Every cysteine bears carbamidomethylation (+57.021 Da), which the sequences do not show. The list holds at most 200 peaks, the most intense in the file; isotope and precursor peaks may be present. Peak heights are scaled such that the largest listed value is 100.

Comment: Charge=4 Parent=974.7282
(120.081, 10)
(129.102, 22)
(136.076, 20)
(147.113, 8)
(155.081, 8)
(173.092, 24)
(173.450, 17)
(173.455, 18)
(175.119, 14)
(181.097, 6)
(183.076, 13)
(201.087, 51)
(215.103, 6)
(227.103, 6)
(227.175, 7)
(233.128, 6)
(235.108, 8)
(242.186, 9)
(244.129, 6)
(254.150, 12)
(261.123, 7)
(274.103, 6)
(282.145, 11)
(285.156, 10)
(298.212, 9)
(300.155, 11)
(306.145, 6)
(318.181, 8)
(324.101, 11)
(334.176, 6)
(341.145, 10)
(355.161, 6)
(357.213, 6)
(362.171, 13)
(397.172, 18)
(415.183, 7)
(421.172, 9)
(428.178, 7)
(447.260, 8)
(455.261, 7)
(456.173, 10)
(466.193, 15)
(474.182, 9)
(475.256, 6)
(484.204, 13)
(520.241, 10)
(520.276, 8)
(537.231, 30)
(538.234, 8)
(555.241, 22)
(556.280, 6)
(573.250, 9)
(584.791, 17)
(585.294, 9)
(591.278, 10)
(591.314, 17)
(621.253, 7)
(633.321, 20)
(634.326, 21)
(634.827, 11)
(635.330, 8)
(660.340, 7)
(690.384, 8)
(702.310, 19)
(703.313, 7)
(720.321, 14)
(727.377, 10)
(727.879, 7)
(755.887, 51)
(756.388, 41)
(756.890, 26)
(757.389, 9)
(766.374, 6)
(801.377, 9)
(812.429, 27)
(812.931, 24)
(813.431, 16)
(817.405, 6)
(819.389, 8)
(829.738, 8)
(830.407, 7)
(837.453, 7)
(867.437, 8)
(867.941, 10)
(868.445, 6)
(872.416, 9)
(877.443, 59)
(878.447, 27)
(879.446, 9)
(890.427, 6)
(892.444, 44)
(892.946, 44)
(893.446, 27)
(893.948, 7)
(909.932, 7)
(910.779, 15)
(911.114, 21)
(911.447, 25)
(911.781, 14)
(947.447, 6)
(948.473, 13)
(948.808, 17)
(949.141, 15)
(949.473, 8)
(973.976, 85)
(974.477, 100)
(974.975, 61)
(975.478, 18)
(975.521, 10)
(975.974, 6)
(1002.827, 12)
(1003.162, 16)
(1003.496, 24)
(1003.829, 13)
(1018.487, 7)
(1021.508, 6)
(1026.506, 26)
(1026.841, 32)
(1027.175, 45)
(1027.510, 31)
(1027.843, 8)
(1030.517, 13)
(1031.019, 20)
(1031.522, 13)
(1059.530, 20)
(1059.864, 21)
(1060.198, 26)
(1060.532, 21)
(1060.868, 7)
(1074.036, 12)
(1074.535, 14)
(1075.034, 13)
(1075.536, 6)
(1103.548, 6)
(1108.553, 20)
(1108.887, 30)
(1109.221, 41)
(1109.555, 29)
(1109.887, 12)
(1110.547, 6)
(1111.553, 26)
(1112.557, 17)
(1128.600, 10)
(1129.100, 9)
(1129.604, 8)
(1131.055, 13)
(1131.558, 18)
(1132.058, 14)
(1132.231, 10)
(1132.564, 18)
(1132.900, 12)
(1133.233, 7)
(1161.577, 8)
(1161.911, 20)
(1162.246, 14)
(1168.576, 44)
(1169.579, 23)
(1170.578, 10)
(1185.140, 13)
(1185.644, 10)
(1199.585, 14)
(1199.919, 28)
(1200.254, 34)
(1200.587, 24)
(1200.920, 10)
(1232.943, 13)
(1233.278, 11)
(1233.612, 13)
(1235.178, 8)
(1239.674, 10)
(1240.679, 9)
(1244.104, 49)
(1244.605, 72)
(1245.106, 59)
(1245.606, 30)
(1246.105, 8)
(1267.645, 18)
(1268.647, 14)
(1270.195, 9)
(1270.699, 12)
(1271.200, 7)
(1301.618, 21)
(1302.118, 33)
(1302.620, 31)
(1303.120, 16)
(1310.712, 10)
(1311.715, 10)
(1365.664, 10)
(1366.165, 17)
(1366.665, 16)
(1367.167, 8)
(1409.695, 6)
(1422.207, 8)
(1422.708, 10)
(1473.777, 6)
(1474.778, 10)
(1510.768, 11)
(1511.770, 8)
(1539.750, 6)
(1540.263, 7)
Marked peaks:
175.119 → y(1) +R
633.321 → y(5)
877.443 → y(7) +PF
1111.553 → y(9) +PH
556.280 → y(9)²⁺
1168.576 → y(10) +G
584.791 → y(10)²⁺
1267.645 → y(11) +V
634.326 → y(11)²⁺
727.377 → y(13)²⁺ +SV
1510.768 → y(14) +G
755.887 → y(14)²⁺
812.429 → y(15)²⁺ +I
892.444 → y(16)²⁺ +C
1030.517 → y(18)²⁺ +IY
1074.036 → y(19)²⁺ +S
1131.055 → y(20)²⁺ +N
1244.104 → y(22)²⁺ +PE
829.738 → y(22)³⁺
1301.618 → y(23)²⁺ +D
1365.664 → y(24)²⁺ +K
910.779 → y(24)³⁺
1422.207 → y(25)²⁺ +L
948.473 → y(25)³⁺
1002.827 → y(26)³⁺ +Y
1026.506 → y(27)³⁺ +A
1059.530 → y(28)³⁺ +V
1108.553 → y(29)³⁺ +F
1132.231 → y(30)³⁺ +A
1199.585 → y(32)³⁺ +DS
201.087 → b(2) +EA
300.155 → b(3) +V
415.183 → b(4) +D
573.250 → b(6) +SA
720.321 → b(7) +F
819.389 → b(8) +V
890.427 → b(9) +A
1409.695 → b(13)
1021.508 → y(18)-H2O²⁺
183.076 → b(2)-H2O
282.145 → b(3)-H2O
397.172 → b(4)-H2O
484.204 → b(5)-H2O
555.241 → b(6)-H2O
702.310 → b(7)-H2O
801.377 → b(8)-H2O
872.416 → b(9)-H2O
909.932 → b(17)-H2O²⁺
173.092 → a(2)
155.081 → GP internal
215.103 → VD internal
227.103 → PE internal
235.108 → AY internal
242.186 → LK internal
244.129 → KD internal
254.150 → VGP internal
274.103 → DSA internal
306.145 → SAF internal
318.181 → AFV internal
324.101 → YC internal
334.176 → VAY internal
341.145 → PEN internal
357.213 → LKD internal
421.172 → DSAF internal
428.178 → PENS internal
447.260 → VAYL internal
456.173 → DPEN internal
520.276 → YLKD internal
120.081 → imm(F)
136.076 → imm(Y)
585.294 → y(10)²⁺ 13C
634.827 → y(11)²⁺ 13C
635.330 → y(11)²⁺ 13C2
703.313 → b(7)-H2O 13C
727.879 → y(13)²⁺ 13C
756.388 → y(14)²⁺ 13C
756.890 → y(14)²⁺ 13C2
757.389 → y(14)²⁺ 13C3
812.931 → y(15)²⁺ 13C
813.431 → y(15)²⁺ 13C2
878.447 → y(7) 13C
879.446 → y(7) 13C2
892.946 → y(16)²⁺ 13C
893.446 → y(16)²⁺ 13C2
893.948 → y(16)²⁺ 13C3
911.114 → y(24)³⁺ 13C
911.447 → y(24)³⁺ 13C2
911.781 → y(24)³⁺ 13C3
948.808 → y(25)³⁺ 13C
949.141 → y(25)³⁺ 13C2
949.473 → y(25)³⁺ 13C3
1003.162 → y(26)³⁺ 13C
1003.496 → y(26)³⁺ 13C2
1003.829 → y(26)³⁺ 13C3
1026.841 → y(27)³⁺ 13C
1027.175 → y(27)³⁺ 13C2
1027.510 → y(27)³⁺ 13C3
1031.019 → y(18)²⁺ 13C
1031.522 → y(18)²⁺ 13C2
1059.864 → y(28)³⁺ 13C
1060.198 → y(28)³⁺ 13C2
1060.532 → y(28)³⁺ 13C3
1074.535 → y(19)²⁺ 13C
1075.034 → y(19)²⁺ 13C2
1075.536 → y(19)²⁺ 13C3
1108.887 → y(29)³⁺ 13C
1109.221 → y(29)³⁺ 13C2
1109.555 → y(29)³⁺ 13C3
1112.557 → y(9) 13C
1131.558 → y(20)²⁺ 13C
1132.058 → y(20)²⁺ 13C2
1132.564 → y(30)³⁺ 13C
1132.900 → y(30)³⁺ 13C2
1133.233 → y(30)³⁺ 13C3
1169.579 → y(10) 13C
1170.578 → y(10) 13C2
1199.919 → y(32)³⁺ 13C
1200.254 → y(32)³⁺ 13C2
1200.587 → y(32)³⁺ 13C3
1244.605 → y(22)²⁺ 13C
1245.106 → y(22)²⁺ 13C2
1245.606 → y(22)²⁺ 13C3
1268.647 → y(11) 13C
1302.118 → y(23)²⁺ 13C
1302.620 → y(23)²⁺ 13C2
1303.120 → y(23)²⁺ 13C3
1366.165 → y(24)²⁺ 13C
1366.665 → y(24)²⁺ 13C2
1367.167 → y(24)²⁺ 13C3
1422.708 → y(25)²⁺ 13C
1511.770 → y(14) 13C
Candidates: {"EAVDSAFVAYLKDPENSIYCIGSVVGPHPFPMMVR": "confident"}
Modifications: only the fixed ones; Elemental formula: C176H267N43O51S3; Theoretical neutral mass: 3894.8783 Da; Mass error: +1.4 ppm; Matched intensity: 72%; Bonds covered: 25 of 34; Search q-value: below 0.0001; Order not fixed by the main ion series: E1-A2, P14-E15, I18-Y19, S23-V24, P27-H28, P29-F30, P31-V34

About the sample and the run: Species listed for the study: Sulfurospirillum multivorans and Sulfurospirillum cavolei NBRC 109482. Experimental condition: material: cells; extract: crude extract, short SDS gel cleanup. Proteolytic enzyme: trypsin. For these measurements the instrument was Orbitrap Fusion and fragmentation was done by HCD.